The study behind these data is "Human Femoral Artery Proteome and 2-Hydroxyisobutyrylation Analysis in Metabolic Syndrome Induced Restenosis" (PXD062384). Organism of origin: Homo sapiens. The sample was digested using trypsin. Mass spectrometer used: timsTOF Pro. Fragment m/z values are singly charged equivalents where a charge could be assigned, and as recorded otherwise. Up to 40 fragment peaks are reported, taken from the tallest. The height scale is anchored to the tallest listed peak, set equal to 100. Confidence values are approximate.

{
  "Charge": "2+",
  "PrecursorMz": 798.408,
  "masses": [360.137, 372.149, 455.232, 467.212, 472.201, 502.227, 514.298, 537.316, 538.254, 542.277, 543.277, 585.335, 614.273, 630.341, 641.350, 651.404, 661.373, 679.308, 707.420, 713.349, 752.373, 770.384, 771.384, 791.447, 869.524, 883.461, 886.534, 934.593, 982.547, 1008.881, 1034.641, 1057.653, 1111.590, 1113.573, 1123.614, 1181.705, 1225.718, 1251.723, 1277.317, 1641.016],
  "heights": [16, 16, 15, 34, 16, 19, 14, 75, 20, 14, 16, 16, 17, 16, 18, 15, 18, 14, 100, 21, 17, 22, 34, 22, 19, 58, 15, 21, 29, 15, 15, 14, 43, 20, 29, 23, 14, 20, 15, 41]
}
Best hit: ENQLEVLEVSWLH (0.98)
Modified residues: none | Molecular formula: C72H110N18O23 | Bond coverage: 8 of 12 | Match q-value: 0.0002 | Source protein: Leucine-rich alpha-2-glycoprotein (LRG1, P02750) | Location: 149-161 | Taxon: Homo sapiens | Precursor neutral mass: 1594.801 Da
Assignments:
| m/z | ion |
|---|---|
| 455.232 | y3 |
| 542.277 | y4 |
| 641.350 | y5 |
| 770.384 | y6 |
| 883.461 | y7 |
| 982.547 | y8 |
| 1111.590 | y9 |
| 372.149 | b3 |
| 614.273 | b5 |
| 713.349 | b6 |
| 752.373 | y6-H2O |
| 502.227 | int EVSW |